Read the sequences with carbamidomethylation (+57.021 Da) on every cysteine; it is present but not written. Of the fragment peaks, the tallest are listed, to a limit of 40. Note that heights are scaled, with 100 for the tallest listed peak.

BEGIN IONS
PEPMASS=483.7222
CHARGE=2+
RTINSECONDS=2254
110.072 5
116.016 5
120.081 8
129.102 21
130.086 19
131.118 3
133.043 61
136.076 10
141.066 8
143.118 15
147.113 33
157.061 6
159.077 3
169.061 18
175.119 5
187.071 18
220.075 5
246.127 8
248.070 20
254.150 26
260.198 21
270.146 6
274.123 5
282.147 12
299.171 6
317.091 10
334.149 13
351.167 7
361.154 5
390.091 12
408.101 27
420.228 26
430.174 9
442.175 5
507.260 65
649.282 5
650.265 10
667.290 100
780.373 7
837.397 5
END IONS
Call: EGICSCLK
How sure: 0.99
Modifications: only the fixed ones
Calculated mass: 965.4310 Da
Error: -1.2 ppm
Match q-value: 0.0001
Source protein: Non-specific lipid-transfer protein (LOC101254216, A0A3Q7HQ49)
Protein's organism: Solanum lycopersicum
Assigned peaks: y(5) (667.290), y(4) (507.260), immonium C(cam) (133.043), y(1) (147.113), int(CSC) (408.101), y(3) (420.228), y(2) (260.198), y(1)-H2O (129.102), int(CS) (248.070), y(1)-NH3 (130.086), b(2) (187.071), b(2)-H2O (169.061), y(5)²⁺ (334.149), b(3)-H2O (282.147), int(CSC-H2O) (390.091), y(5)-NH3 (650.265), int(IC-CO) (246.127), y(6) (780.373), y(7) (837.397), int(ICS) (361.154), y(5)-H2O (649.282), int(IC) (274.123), b(4)-H2O (442.175), int(CS-CO) (220.075), a(2) (159.077)

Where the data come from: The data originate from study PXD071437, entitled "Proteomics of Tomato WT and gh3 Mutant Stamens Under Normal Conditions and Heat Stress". organism=Solanum lycopersicum. Proteins were subjected to digestion with trypsin. For these measurements the instrument was Q Exactive.